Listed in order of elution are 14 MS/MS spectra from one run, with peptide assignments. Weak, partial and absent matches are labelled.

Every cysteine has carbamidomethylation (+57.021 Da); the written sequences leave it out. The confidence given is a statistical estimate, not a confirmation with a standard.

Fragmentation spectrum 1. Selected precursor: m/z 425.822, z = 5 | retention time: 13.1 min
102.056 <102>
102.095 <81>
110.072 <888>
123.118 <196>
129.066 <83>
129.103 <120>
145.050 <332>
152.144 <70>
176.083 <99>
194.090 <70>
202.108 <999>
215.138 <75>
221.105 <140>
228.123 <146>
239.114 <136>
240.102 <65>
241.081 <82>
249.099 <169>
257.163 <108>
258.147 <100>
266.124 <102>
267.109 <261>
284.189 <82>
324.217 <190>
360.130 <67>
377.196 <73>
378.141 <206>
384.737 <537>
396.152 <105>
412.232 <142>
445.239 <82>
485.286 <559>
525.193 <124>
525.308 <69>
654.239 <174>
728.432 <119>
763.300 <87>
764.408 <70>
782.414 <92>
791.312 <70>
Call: HEEEEHKPTLLEQLHQK
Confidence in the match: 90%
Other candidates: n/a
Modifications: none | Monoisotopic mass: 2124.0600 Da | Backbone bonds with an ion: 6 of 16 | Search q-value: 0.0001
Peak annotations:
102.056 <102> [imm(E)]
102.095 <81> [unknown]
110.072 <888> [imm(H)]
123.118 <196> [unknown]
129.066 <83> [unknown]
129.103 <120> [y1-H2O]
145.050 <332> [unknown]
152.144 <70> [unknown]
176.083 <99> [unknown]
194.090 <70> [unknown]
202.108 <999> [unknown]
215.138 <75> [unknown]
221.105 <140> [unknown]
228.123 <146> [unknown]
239.114 <136> [a2]
240.102 <65> [unknown]
241.081 <82> [unknown]
249.099 <169> [b2-H2O]
257.163 <108> [y2-H2O]
258.147 <100> [y2-NH3]
266.124 <102> [unknown]
267.109 <261> [b2]
284.189 <82> [unknown]
324.217 <190> [unknown]
360.130 <67> [unknown]
377.196 <73> [unknown]
378.141 <206> [b3-H2O]
384.737 <537> [unknown]
396.152 <105> [b3]
412.232 <142> [y3]
445.239 <82> [unknown]
485.286 <559> [unknown]
525.193 <124> [b4]
525.308 <69> [unknown]
654.239 <174> [b5]
728.432 <119> [unknown]
763.300 <87> [unknown]
764.408 <70> [y6-H2O]
782.414 <92> [y6]
791.312 <70> [unknown]

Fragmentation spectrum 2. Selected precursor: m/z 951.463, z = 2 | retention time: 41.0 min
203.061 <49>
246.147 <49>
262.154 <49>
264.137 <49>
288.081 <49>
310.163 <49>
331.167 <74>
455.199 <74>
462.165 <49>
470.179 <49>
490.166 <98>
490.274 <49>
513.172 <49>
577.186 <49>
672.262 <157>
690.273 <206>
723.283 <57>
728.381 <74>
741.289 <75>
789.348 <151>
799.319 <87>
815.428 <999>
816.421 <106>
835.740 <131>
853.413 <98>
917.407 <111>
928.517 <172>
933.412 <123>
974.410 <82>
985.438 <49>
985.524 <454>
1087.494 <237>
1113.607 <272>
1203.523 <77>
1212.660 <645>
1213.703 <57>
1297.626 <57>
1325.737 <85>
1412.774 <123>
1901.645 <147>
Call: RYM[Oxidation]GT[Phospho]IVGISDLDPLR
Confidence in the match: 55%
Other candidates: RY[Phospho]M[Oxidation]GTIVGISDLDPLR - 35%
Peak annotations (top candidate):
203.061 <49> [unknown]
246.147 <49> [unknown]
262.154 <49> [unknown]
264.137 <49> [unknown]
288.081 <49> [unknown]
310.163 <49> [unknown]
331.167 <74> [unknown]
455.199 <74> [unknown]
462.165 <49> [unknown]
470.179 <49> [unknown]
490.166 <98> [unknown]
490.274 <49> [unknown]
513.172 <49> [unknown]
577.186 <49> [unknown]
672.262 <157> [unknown]
690.273 <206> [unknown]
723.283 <57> [unknown]
728.381 <74> [y6]
741.289 <75> [unknown]
789.348 <151> [unknown]
799.319 <87> [unknown]
815.428 <999> [y7]
816.421 <106> [unknown]
835.740 <131> [unknown]
853.413 <98> [unknown]
917.407 <111> [b7]
928.517 <172> [y8]
933.412 <123> [unknown]
974.410 <82> [b8]
985.438 <49> [unknown]
985.524 <454> [y9]
1087.494 <237> [b9]
1113.607 <272> [unknown]
1203.523 <77> [unknown]
1212.660 <645> [unknown]
1213.703 <57> [unknown]
1297.626 <57> [unknown]
1325.737 <85> [unknown]
1412.774 <123> [unknown]
1901.645 <147> [unknown]

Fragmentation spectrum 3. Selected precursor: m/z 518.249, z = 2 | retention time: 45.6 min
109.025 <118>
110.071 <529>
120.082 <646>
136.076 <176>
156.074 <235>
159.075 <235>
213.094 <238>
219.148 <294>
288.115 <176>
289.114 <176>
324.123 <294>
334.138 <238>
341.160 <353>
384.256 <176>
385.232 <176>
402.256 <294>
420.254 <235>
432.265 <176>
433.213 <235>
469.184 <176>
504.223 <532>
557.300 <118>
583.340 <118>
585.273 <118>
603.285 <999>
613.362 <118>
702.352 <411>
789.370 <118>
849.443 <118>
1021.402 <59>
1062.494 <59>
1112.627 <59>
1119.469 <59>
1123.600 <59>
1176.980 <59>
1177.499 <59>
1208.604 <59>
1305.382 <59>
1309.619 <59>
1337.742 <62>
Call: EGFVT[Phospho]FKK
Confidence in the match: 80%
Other candidates: anything else - 20%
Peak annotations:
109.025 <118> [unknown]
110.071 <529> [unknown]
120.082 <646> [imm(F)]
136.076 <176> [unknown]
156.074 <235> [unknown]
159.075 <235> [a2]
213.094 <238> [unknown]
219.148 <294> [unknown]
288.115 <176> [unknown]
289.114 <176> [unknown]
324.123 <294> [unknown]
334.138 <238> [b3]
341.160 <353> [unknown]
384.256 <176> [unknown]
385.232 <176> [unknown]
402.256 <294> [unknown]
420.254 <235> [unknown]
432.265 <176> [unknown]
433.213 <235> [b4]
469.184 <176> [unknown]
504.223 <532> [unknown]
557.300 <118> [unknown]
583.340 <118> [unknown]
585.273 <118> [y4-H2O]
603.285 <999> [y4]
613.362 <118> [unknown]
702.352 <411> [y5]
789.370 <118> [unknown]
849.443 <118> [y6]
1021.402 <59> [unknown]
1062.494 <59> [unknown]
1112.627 <59> [unknown]
1119.469 <59> [unknown]
1123.600 <59> [unknown]
1176.980 <59> [unknown]
1177.499 <59> [unknown]
1208.604 <59> [unknown]
1305.382 <59> [unknown]
1309.619 <59> [unknown]
1337.742 <62> [unknown]

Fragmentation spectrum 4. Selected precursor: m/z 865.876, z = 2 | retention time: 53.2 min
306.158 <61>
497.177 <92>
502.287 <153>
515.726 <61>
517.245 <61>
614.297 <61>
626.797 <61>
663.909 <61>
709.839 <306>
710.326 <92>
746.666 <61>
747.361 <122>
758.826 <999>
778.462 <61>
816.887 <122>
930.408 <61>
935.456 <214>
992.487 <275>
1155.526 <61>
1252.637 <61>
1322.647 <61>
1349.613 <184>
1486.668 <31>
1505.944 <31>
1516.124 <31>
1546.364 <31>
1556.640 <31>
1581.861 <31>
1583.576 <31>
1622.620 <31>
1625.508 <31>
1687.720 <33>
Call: DVPS[Phospho]PYGSTSSAPVMR
Confidence in the match: 99%
Other candidates: n/a
Modifications: phosphorylation on S4 | Monoisotopic mass: 1729.7383 Da | Backbone bonds with an ion: 8 of 15 | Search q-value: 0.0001
Peak annotations:
306.158 <61> [y2]
497.177 <92> [unknown]
502.287 <153> [y4]
515.726 <61> [unknown]
517.245 <61> [unknown]
614.297 <61> [unknown]
626.797 <61> [y12++]
663.909 <61> [unknown]
709.839 <306> [y14-H3PO4++]
710.326 <92> [unknown]
746.666 <61> [unknown]
747.361 <122> [unknown]
758.826 <999> [y14++]
778.462 <61> [unknown]
816.887 <122> [precursor-H3PO4++]
930.408 <61> [unknown]
935.456 <214> [y9]
992.487 <275> [y10]
1155.526 <61> [y11]
1252.637 <61> [unknown]
1322.647 <61> [unknown]
1349.613 <184> [unknown]
1486.668 <31> [unknown]
1505.944 <31> [unknown]
1516.124 <31> [unknown]
1546.364 <31> [unknown]
1556.640 <31> [b15]
1581.861 <31> [unknown]
1583.576 <31> [unknown]
1622.620 <31> [unknown]
1625.508 <31> [unknown]
1687.720 <33> [unknown]

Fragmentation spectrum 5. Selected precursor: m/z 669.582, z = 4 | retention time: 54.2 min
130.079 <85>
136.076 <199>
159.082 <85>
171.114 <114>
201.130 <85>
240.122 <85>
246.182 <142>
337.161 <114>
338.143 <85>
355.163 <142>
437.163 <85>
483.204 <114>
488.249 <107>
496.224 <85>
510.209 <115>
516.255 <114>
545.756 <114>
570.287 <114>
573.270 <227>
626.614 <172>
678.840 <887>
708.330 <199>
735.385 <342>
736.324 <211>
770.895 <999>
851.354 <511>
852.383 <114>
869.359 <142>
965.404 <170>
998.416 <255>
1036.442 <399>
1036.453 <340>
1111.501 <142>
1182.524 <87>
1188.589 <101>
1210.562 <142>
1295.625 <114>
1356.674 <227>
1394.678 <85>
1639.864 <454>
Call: GRGGSTGYDNAVALPAGGRGDEEELVK
Confidence in the match: 90%
Other candidates: n/a
Modifications: none | Monoisotopic mass: 2674.2947 Da | Backbone bonds with an ion: 11 of 26 | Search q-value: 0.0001 | Protein match: Oxygen-evolving enhancer protein 1-1, chloroplastic (PSBO1, P23321)
Peak annotations:
130.079 <85> [unknown]
136.076 <199> [imm(Y)]
159.082 <85> [unknown]
171.114 <114> [internal-AV]
201.130 <85> [unknown]
240.122 <85> [unknown]
246.182 <142> [y2]
337.161 <114> [unknown]
338.143 <85> [unknown]
355.163 <142> [unknown]
437.163 <85> [internal-TGYD]
483.204 <114> [b10++]
488.249 <107> [unknown]
496.224 <85> [unknown]
510.209 <115> [b11-NH3++]
516.255 <114> [b6]
545.756 <114> [unknown]
570.287 <114> [unknown]
573.270 <227> [b7]
626.614 <172> [unknown]
678.840 <887> [y13++]
708.330 <199> [unknown]
735.385 <342> [y14++]
736.324 <211> [b8]
770.895 <999> [y15++]
851.354 <511> [b9]
852.383 <114> [unknown]
869.359 <142> [unknown]
965.404 <170> [b10]
998.416 <255> [unknown]
1036.442 <399> [b11]
1036.453 <340> [unknown]
1111.501 <142> [unknown]
1182.524 <87> [unknown]
1188.589 <101> [y11]
1210.562 <142> [unknown]
1295.625 <114> [unknown]
1356.674 <227> [y13]
1394.678 <85> [unknown]
1639.864 <454> [y16]

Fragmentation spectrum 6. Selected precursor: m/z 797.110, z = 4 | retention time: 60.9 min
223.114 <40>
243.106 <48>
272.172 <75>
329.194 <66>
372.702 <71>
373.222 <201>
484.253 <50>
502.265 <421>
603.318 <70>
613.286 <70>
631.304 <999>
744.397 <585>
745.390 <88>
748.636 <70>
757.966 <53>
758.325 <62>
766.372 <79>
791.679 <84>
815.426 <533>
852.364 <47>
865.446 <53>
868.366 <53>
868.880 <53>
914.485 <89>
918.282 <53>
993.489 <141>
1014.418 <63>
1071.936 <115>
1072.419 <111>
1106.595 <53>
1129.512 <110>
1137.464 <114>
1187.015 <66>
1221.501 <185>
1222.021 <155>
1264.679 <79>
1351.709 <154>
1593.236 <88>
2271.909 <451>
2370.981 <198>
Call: YSLQEDQHQPQHEDYEDEVAIEETPR
Confidence in the match: 90%
Other candidates: n/a
Modifications: none | Monoisotopic mass: 3184.3857 Da | Backbone bonds with an ion: 11 of 25 | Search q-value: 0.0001
Peak annotations:
223.114 <40> [unknown]
243.106 <48> [unknown]
272.172 <75> [y2]
329.194 <66> [unknown]
372.702 <71> [y6++]
373.222 <201> [y3]
484.253 <50> [y4-H2O]
502.265 <421> [y4]
603.318 <70> [unknown]
613.286 <70> [y5-H2O]
631.304 <999> [y5]
744.397 <585> [y6]
745.390 <88> [unknown]
748.636 <70> [unknown]
757.966 <53> [b18+++]
758.325 <62> [unknown]
766.372 <79> [unknown]
791.679 <84> [unknown]
815.426 <533> [y7]
852.364 <47> [b21+++]
865.446 <53> [unknown]
868.366 <53> [b14++]
868.880 <53> [unknown]
914.485 <89> [y8]
918.282 <53> [unknown]
993.489 <141> [unknown]
1014.418 <63> [b16++]
1071.936 <115> [b17++]
1072.419 <111> [unknown]
1106.595 <53> [unknown]
1129.512 <110> [b9]
1137.464 <114> [unknown]
1187.015 <66> [unknown]
1221.501 <185> [b20++]
1222.021 <155> [unknown]
1264.679 <79> [unknown]
1351.709 <154> [unknown]
1593.236 <88> [unknown]
2271.909 <451> [b18]
2370.981 <198> [b19]

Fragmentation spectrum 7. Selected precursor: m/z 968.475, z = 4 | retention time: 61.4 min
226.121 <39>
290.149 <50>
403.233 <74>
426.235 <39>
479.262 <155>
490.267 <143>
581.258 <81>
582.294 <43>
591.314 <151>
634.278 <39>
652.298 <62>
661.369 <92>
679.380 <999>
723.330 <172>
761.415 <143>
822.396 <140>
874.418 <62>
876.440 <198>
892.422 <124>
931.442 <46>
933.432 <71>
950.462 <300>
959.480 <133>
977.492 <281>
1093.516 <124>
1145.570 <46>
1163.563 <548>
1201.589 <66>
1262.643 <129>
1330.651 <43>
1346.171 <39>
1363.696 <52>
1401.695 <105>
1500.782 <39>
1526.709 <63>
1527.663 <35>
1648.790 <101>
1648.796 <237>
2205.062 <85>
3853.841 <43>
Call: MS[Phospho]VGLKVSAFLHPTLALS[Phospho]SRDVSLSSSSSSLYLDR
Confidence in the match: 10%
Other candidates: MS[Phospho]VGLKVSAFLHPTLALSS[Phospho]RDVSLSSSSSSLYLDR - 10%; MSVGLKVS[Phospho]AFLHPTLALS[Phospho]SRDVSLSSSSSSLYLDR - 5%; MSVGLKVS[Phospho]AFLHPTLALSS[Phospho]RDVSLSSSSSSLYLDR - 5%; anything else - 70%
Peak annotations (top candidate):
226.121 <39> [unknown]
290.149 <50> [y2]
403.233 <74> [y3]
426.235 <39> [unknown]
479.262 <155> [unknown]
490.267 <143> [unknown]
581.258 <81> [unknown]
582.294 <43> [unknown]
591.314 <151> [y16+++]
634.278 <39> [unknown]
652.298 <62> [unknown]
661.369 <92> [y5-H2O]
679.380 <999> [y5]
723.330 <172> [unknown]
761.415 <143> [unknown]
822.396 <140> [unknown]
874.418 <62> [unknown]
876.440 <198> [unknown]
892.422 <124> [unknown]
931.442 <46> [unknown]
933.432 <71> [unknown]
950.462 <300> [unknown]
959.480 <133> [unknown]
977.492 <281> [unknown]
1093.516 <124> [unknown]
1145.570 <46> [unknown]
1163.563 <548> [unknown]
1201.589 <66> [y11]
1262.643 <129> [unknown]
1330.651 <43> [unknown]
1346.171 <39> [unknown]
1363.696 <52> [unknown]
1401.695 <105> [y13]
1500.782 <39> [y14]
1526.709 <63> [unknown]
1527.663 <35> [unknown]
1648.790 <101> [unknown]
1648.796 <237> [unknown]
2205.062 <85> [unknown]
3853.841 <43> [unknown]

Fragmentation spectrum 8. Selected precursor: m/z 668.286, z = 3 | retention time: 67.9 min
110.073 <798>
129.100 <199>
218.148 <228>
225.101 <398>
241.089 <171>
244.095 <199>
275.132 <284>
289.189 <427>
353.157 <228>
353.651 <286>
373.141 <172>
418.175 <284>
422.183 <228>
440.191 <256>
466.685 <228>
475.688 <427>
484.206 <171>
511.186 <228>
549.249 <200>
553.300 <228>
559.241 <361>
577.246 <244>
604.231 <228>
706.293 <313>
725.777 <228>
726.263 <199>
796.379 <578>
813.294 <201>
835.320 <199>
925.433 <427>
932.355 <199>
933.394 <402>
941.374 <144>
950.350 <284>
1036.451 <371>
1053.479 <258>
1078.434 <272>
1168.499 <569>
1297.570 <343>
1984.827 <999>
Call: HSQSHEEDQEENTYAAK
Confidence in the match: 99%
Other candidates: n/a
Modifications: none | Monoisotopic mass: 2001.8300 Da | Backbone bonds with an ion: 13 of 16 | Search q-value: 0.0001
Peak annotations:
110.073 <798> [imm(H)]
129.100 <199> [unknown]
218.148 <228> [y2]
225.101 <398> [b2]
241.089 <171> [unknown]
244.095 <199> [internal-DQ]
275.132 <284> [unknown]
289.189 <427> [y3]
353.157 <228> [b3]
353.651 <286> [b6++]
373.141 <172> [unknown]
418.175 <284> [b7++]
422.183 <228> [b4-H2O]
440.191 <256> [b4]
466.685 <228> [b8-H2O++]
475.688 <427> [b8++]
484.206 <171> [unknown]
511.186 <228> [unknown]
549.249 <200> [unknown]
553.300 <228> [y5]
559.241 <361> [b5-H2O]
577.246 <244> [b5]
604.231 <228> [b10++]
706.293 <313> [b6]
725.777 <228> [b12++]
726.263 <199> [unknown]
796.379 <578> [y7]
813.294 <201> [unknown]
835.320 <199> [b7]
925.433 <427> [y8]
932.355 <199> [b8-H2O]
933.394 <402> [y16++]
941.374 <144> [unknown]
950.350 <284> [b8]
1036.451 <371> [y9-NH3]
1053.479 <258> [y9]
1078.434 <272> [b9]
1168.499 <569> [y10]
1297.570 <343> [y11]
1984.827 <999> [unknown]

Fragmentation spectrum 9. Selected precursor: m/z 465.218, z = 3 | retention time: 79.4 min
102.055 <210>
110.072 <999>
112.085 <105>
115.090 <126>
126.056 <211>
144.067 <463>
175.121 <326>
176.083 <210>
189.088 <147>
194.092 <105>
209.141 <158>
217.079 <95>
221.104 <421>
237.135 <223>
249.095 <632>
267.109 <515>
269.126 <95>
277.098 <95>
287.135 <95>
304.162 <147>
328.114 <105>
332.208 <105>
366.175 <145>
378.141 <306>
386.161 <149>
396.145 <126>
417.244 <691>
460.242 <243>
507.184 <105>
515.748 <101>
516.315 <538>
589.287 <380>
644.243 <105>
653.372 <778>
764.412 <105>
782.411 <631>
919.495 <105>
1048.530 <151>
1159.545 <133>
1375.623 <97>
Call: DTEEHEHVLER
Confidence in the match: 99%
Other candidates: n/a
Modifications: none | Monoisotopic mass: 1392.6270 Da | Backbone bonds with an ion: 9 of 10 | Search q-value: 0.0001
Peak annotations:
102.055 <210> [imm(E)]
110.072 <999> [imm(H)]
112.085 <105> [unknown]
115.090 <126> [unknown]
126.056 <211> [unknown]
144.067 <463> [unknown]
175.121 <326> [y1]
176.083 <210> [unknown]
189.088 <147> [a2]
194.092 <105> [unknown]
209.141 <158> [internal-HV-CO]
217.079 <95> [b2]
221.104 <421> [unknown]
237.135 <223> [internal-HV]
249.095 <632> [unknown]
267.109 <515> [internal-EH]
269.126 <95> [unknown]
277.098 <95> [unknown]
287.135 <95> [y2-NH3]
304.162 <147> [y2]
328.114 <105> [b3-H2O]
332.208 <105> [unknown]
366.175 <145> [internal-EHV]
378.141 <306> [unknown]
386.161 <149> [unknown]
396.145 <126> [unknown]
417.244 <691> [y3]
460.242 <243> [y7++]
507.184 <105> [unknown]
515.748 <101> [y8-H2O++]
516.315 <538> [y4]
589.287 <380> [y9++]
644.243 <105> [unknown]
653.372 <778> [y5]
764.412 <105> [y6-H2O]
782.411 <631> [y6]
919.495 <105> [unknown]
1048.530 <151> [y8]
1159.545 <133> [y9-H2O]
1375.623 <97> [unknown]

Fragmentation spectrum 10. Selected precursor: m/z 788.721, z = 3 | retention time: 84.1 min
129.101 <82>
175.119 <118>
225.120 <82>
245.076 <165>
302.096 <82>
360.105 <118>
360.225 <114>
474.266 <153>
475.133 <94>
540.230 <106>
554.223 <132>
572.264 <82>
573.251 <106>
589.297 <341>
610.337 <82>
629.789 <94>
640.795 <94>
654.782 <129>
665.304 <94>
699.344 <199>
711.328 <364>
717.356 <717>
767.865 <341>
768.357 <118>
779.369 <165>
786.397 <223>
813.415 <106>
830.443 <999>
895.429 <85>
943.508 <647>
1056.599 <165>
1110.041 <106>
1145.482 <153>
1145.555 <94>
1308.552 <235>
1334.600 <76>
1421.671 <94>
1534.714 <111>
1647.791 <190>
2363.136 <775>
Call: KKDEGLDEDDYLLLQDNNVK
Confidence in the match: 99%
Other candidates: n/a
Modifications: none | Monoisotopic mass: 2363.1492 Da | Backbone bonds with an ion: 10 of 19 | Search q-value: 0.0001
Peak annotations:
129.101 <82> [b2++]
175.119 <118> [unknown]
225.120 <82> [unknown]
245.076 <165> [internal-DE]
302.096 <82> [internal-DEG]
360.105 <118> [internal-DED]
360.225 <114> [y3]
474.266 <153> [y4]
475.133 <94> [internal-DEDD]
540.230 <106> [unknown]
554.223 <132> [unknown]
572.264 <82> [y5-NH3]
573.251 <106> [b10++]
589.297 <341> [y5]
610.337 <82> [y10++]
629.789 <94> [unknown]
640.795 <94> [unknown]
654.782 <129> [b11++]
665.304 <94> [unknown]
699.344 <199> [y6-H2O]
711.328 <364> [b12++]
717.356 <717> [y6]
767.865 <341> [b13++]
768.357 <118> [unknown]
779.369 <165> [unknown]
786.397 <223> [b7]
813.415 <106> [y7-NH3]
830.443 <999> [y7]
895.429 <85> [y15-NH3++]
943.508 <647> [y8]
1056.599 <165> [y9]
1110.041 <106> [y19-NH3++]
1145.482 <153> [b10]
1145.555 <94> [unknown]
1308.552 <235> [b11]
1334.600 <76> [unknown]
1421.671 <94> [b12]
1534.714 <111> [b13]
1647.791 <190> [b14]
2363.136 <775> [unknown]

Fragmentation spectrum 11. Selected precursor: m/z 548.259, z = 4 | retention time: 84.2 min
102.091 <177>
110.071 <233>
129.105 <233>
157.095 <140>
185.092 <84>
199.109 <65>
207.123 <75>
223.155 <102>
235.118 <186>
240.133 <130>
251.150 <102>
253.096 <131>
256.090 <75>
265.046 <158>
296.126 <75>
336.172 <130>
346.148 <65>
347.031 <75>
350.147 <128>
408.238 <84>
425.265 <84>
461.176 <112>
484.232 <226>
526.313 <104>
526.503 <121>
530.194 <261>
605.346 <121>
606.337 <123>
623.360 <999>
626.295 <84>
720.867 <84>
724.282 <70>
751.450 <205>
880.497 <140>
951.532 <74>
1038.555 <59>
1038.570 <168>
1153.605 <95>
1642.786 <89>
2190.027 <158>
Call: SPEPHDSSEADSAEKPTHIR
Confidence in the match: 99%
Other candidates: n/a
Modifications: none | Monoisotopic mass: 2188.9985 Da | Backbone bonds with an ion: 13 of 19 | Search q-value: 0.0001
Peak annotations:
102.091 <177> [unknown]
110.071 <233> [imm(H)]
129.105 <233> [unknown]
157.095 <140> [a2]
185.092 <84> [b2]
199.109 <65> [internal-PT]
207.123 <75> [internal-PH-CO]
223.155 <102> [internal-HI-CO]
235.118 <186> [internal-PH]
240.133 <130> [unknown]
251.150 <102> [internal-HI]
253.096 <131> [internal-HD]
256.090 <75> [unknown]
265.046 <158> [unknown]
296.126 <75> [b3-H2O]
336.172 <130> [unknown]
346.148 <65> [unknown]
347.031 <75> [unknown]
350.147 <128> [internal-PHD]
408.238 <84> [y3-NH3]
425.265 <84> [y3]
461.176 <112> [unknown]
484.232 <226> [unknown]
526.313 <104> [y4]
526.503 <121> [y19++++]
530.194 <261> [unknown]
605.346 <121> [y5-H2O]
606.337 <123> [y5-NH3]
623.360 <999> [y5]
626.295 <84> [y17+++]
720.867 <84> [y13++]
724.282 <70> [unknown]
751.450 <205> [y6]
880.497 <140> [y7]
951.532 <74> [y8]
1038.555 <59> [unknown]
1038.570 <168> [y9]
1153.605 <95> [y10]
1642.786 <89> [y15]
2190.027 <158> [unknown]

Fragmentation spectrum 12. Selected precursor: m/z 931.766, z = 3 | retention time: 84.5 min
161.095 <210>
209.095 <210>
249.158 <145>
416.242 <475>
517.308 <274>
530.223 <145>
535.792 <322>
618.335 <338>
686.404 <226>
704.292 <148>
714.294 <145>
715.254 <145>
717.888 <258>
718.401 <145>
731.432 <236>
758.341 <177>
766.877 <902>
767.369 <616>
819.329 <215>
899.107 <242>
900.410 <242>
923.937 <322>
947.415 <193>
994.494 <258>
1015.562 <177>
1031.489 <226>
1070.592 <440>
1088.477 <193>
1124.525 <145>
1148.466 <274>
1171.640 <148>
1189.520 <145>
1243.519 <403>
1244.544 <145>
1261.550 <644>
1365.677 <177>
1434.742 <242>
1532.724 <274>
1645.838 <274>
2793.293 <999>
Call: NSQDTWSQGGSLPS[Phospho]PTPNQITTPTAK
Confidence in the match: 85%
Other candidates: NSQDTWSQGGSLPSPT[Phospho]PNQITTPTAK - 5%
Modifications: phosphorylation on S14 | Monoisotopic mass: 2792.2654 Da | Backbone bonds with an ion: 12 of 25 | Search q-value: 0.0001
Peak annotations (top candidate):
161.095 <210> [unknown]
209.095 <210> [unknown]
249.158 <145> [unknown]
416.242 <475> [y4]
517.308 <274> [y5]
530.223 <145> [unknown]
535.792 <322> [y10++]
618.335 <338> [y6]
686.404 <226> [unknown]
704.292 <148> [unknown]
714.294 <145> [b6-H2O]
715.254 <145> [unknown]
717.888 <258> [y14-H3PO4++]
718.401 <145> [unknown]
731.432 <236> [y7]
758.341 <177> [unknown]
766.877 <902> [y14++]
767.369 <616> [unknown]
819.329 <215> [b7]
899.107 <242> [precursor-H3PO4+++]
900.410 <242> [unknown]
923.937 <322> [y18++]
947.415 <193> [unknown]
994.494 <258> [unknown]
1015.562 <177> [unknown]
1031.489 <226> [y20++]
1070.592 <440> [y10]
1088.477 <193> [unknown]
1124.525 <145> [y21++]
1148.466 <274> [b11]
1171.640 <148> [y11]
1189.520 <145> [unknown]
1243.519 <403> [b12-H2O]
1244.544 <145> [unknown]
1261.550 <644> [b12]
1365.677 <177> [unknown]
1434.742 <242> [y14-H3PO4]
1532.724 <274> [y14]
1645.838 <274> [y15]
2793.293 <999> [precursor]

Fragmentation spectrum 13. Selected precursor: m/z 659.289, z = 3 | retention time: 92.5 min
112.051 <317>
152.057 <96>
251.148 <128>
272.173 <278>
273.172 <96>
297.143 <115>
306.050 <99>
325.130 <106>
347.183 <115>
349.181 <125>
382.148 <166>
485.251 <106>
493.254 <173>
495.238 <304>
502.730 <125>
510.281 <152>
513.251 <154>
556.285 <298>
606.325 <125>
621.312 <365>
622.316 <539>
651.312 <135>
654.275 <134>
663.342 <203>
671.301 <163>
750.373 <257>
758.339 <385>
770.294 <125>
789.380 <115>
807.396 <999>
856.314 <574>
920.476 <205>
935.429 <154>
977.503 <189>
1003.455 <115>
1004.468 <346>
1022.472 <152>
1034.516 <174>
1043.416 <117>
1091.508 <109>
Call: HLNQQPSESVSDSQS[Phospho]PR
Confidence in the match: 70%
Other candidates: HLNQQPSESVSDS[Phospho]QSPR - 15%
Peak annotations (top candidate):
112.051 <317> [unknown]
152.057 <96> [unknown]
251.148 <128> [b2]
272.173 <278> [y2]
273.172 <96> [unknown]
297.143 <115> [unknown]
306.050 <99> [unknown]
325.130 <106> [unknown]
347.183 <115> [b3-H2O]
349.181 <125> [unknown]
382.148 <166> [unknown]
485.251 <106> [unknown]
493.254 <173> [b4]
495.238 <304> [unknown]
502.730 <125> [b9-NH3++]
510.281 <152> [unknown]
513.251 <154> [unknown]
556.285 <298> [y5-H3PO4]
606.325 <125> [unknown]
621.312 <365> [b5]
622.316 <539> [unknown]
651.312 <135> [unknown]
654.275 <134> [unknown]
663.342 <203> [unknown]
671.301 <163> [y6-H3PO4]
750.373 <257> [unknown]
758.339 <385> [y7-H3PO4]
770.294 <125> [unknown]
789.380 <115> [unknown]
807.396 <999> [unknown]
856.314 <574> [y7]
920.476 <205> [unknown]
935.429 <154> [unknown]
977.503 <189> [unknown]
1003.455 <115> [b9-H2O]
1004.468 <346> [unknown]
1022.472 <152> [unknown]
1034.516 <174> [unknown]
1043.416 <117> [unknown]
1091.508 <109> [unknown]

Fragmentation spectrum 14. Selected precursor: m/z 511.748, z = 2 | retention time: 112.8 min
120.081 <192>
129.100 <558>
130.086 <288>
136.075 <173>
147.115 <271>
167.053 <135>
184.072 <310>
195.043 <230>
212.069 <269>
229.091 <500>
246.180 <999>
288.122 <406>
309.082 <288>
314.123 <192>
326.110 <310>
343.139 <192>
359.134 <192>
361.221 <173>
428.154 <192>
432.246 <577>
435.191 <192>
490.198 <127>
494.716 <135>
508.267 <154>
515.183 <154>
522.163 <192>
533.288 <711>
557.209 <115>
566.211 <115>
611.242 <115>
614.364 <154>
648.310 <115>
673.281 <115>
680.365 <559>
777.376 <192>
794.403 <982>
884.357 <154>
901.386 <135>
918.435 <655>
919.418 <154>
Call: NNNFTADVK
Confidence in the match: 99%
Other candidates: n/a
Modifications: none | Monoisotopic mass: 1021.4829 Da | Backbone bonds with an ion: 6 of 8 | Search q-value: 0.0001 | Protein match: Mitochondrial outer membrane protein porin 3 (VDAC3, Q9SMX3)
Peak annotations:
120.081 <192> [imm(F)]
129.100 <558> [unknown]
130.086 <288> [y1-NH3]
136.075 <173> [unknown]
147.115 <271> [y1]
167.053 <135> [unknown]
184.072 <310> [unknown]
195.043 <230> [unknown]
212.069 <269> [b2-NH3]
229.091 <500> [b2]
246.180 <999> [y2]
288.122 <406> [unknown]
309.082 <288> [unknown]
314.123 <192> [unknown]
326.110 <310> [b3-NH3]
343.139 <192> [b3]
359.134 <192> [unknown]
361.221 <173> [unknown]
428.154 <192> [unknown]
432.246 <577> [y4]
435.191 <192> [unknown]
490.198 <127> [b4]
494.716 <135> [unknown]
508.267 <154> [unknown]
515.183 <154> [unknown]
522.163 <192> [unknown]
533.288 <711> [y5]
557.209 <115> [unknown]
566.211 <115> [unknown]
611.242 <115> [unknown]
614.364 <154> [unknown]
648.310 <115> [unknown]
673.281 <115> [unknown]
680.365 <559> [y6]
777.376 <192> [y7-NH3]
794.403 <982> [y7]
884.357 <154> [unknown]
901.386 <135> [unknown]
918.435 <655> [unknown]
919.418 <154> [unknown]

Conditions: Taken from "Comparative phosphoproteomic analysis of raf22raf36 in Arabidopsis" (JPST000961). Biological source: Arabidopsis thaliana. The digestion used trypsin. The measurements were made on TripleTOF 5600.